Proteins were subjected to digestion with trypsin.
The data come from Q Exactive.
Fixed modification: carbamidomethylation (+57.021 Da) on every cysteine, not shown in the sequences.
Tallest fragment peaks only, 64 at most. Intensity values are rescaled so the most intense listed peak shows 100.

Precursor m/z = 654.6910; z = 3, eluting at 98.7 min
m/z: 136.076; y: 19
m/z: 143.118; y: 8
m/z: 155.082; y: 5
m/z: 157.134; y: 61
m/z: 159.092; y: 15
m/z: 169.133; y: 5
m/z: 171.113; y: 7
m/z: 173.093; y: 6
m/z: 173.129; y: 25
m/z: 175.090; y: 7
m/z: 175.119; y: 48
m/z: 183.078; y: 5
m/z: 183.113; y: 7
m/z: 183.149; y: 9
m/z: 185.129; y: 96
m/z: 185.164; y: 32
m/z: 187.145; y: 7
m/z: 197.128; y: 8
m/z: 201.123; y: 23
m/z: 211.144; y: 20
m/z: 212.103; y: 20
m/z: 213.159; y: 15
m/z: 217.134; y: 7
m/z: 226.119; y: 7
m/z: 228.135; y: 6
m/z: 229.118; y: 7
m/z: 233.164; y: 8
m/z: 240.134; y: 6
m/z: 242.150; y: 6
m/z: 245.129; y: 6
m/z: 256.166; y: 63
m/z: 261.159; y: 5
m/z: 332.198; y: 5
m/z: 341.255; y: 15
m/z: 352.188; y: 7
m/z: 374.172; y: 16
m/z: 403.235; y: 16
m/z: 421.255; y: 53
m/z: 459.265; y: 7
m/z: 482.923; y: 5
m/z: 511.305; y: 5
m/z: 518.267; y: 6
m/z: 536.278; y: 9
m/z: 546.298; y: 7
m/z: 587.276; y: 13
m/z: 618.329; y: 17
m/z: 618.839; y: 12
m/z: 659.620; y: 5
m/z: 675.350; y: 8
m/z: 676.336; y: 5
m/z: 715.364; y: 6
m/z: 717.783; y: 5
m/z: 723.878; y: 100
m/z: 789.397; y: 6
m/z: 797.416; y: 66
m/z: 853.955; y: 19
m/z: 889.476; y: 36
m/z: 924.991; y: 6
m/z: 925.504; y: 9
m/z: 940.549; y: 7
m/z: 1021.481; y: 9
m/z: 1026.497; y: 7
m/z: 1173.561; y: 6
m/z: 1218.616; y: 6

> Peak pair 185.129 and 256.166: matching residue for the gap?
Taking the difference yields 71.037, in agreement with alanine (A), residue mass 71.037.

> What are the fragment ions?
175.119 (y1 +R) | 421.255 (y3 +FV) | 536.278 (y4 +D) | 618.329 (y10^2) | 675.350 (y11^2 +N) | 723.878 (y12^2 +P) | 797.416 (y13^2 +F) | 853.955 (y14^2 +I) | 889.476 (y15^2 +A) | 924.991 (y16^2 +A) | 185.129 (b2 +LA) | 256.166 (b3 +A) | 518.267 (y4-H2O) | 1218.616 (y10-NH3) | 715.364 (y12-NH3^2) | 157.134 (a2) | 143.118 (int(GI-CO)) | 171.113 (int(GI)) | 212.103 (int(PN)) | 217.134 (int(FP-CO)) | 233.164 (int(IF-CO)) | 245.129 (int(FP)) | 261.159 (int(IF)) | 332.198 (int(AIF)) | 403.235 (int(AAIF))

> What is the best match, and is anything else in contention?
LAAIFPNPFGIERDFVR
P(correct): 99%

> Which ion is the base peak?
The peak at m/z 723.878 belongs to y12^2, i.e. the last 12 residues (PNPFGIERDFVR), charge 2+.

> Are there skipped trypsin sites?
Number missed: 1, directly after R13.

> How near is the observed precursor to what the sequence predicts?
Theoretical m/z = 654.6914, thus error = -0.6 ppm.